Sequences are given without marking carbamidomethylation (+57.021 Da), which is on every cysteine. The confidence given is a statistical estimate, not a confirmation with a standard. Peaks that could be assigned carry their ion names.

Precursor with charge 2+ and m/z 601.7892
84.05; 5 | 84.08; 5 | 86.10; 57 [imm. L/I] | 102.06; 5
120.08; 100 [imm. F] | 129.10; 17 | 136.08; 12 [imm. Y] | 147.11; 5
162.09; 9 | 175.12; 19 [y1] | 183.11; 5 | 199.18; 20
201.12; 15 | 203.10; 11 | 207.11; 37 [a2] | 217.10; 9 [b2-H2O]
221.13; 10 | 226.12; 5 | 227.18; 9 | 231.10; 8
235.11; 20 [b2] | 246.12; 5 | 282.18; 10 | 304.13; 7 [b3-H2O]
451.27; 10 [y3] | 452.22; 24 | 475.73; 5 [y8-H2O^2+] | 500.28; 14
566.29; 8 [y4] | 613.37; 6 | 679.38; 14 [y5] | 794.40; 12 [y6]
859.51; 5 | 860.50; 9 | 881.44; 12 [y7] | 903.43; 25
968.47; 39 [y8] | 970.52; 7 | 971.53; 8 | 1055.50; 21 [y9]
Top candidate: FSSSDLDYIR
Confidence: 99%
Close rivals: n/a
Modifications: none; Chemical formula: C53H79N13O19; Error: +1.9 ppm; Intensity explained: 61%; Bonds covered: 8 of 9; Source protein: Nicotinate phosphoribosyltransferase (WBGene00103117, A0A2A6BDW5); Position in protein: 1048-1057; Organism: Pristionchus pacificus; Order not shown by the fragments: Y8-I9

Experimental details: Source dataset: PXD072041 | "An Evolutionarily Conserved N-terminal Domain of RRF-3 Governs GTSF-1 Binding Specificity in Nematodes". Organisms in this study: Caenorhabditis briggsae and Pristionchus pacificus. The study tests whether the nematode GTSF-1 binds the RNA-dependent RNA polymerase RRF-3, rather than PIWI, across nematode species, and maps the binding domain. Immunoprecipitation with mass spectrometry of GTSF-1 from gravid adult lysates of C. briggsae and P. pacificus was compared with rabbit IgG control pull-downs or gtsf-1 deletion animals, with 4 biological replicates. Conditions of this sample: material: whole animals (gravid adults); genotype: wild type; treatment: IgG control (rabbit IgG); time: adult; extract: immunoprecipitation. Cleavage enzyme: trypsin. MS2 spectra: HCD, acquired on Q Exactive Plus.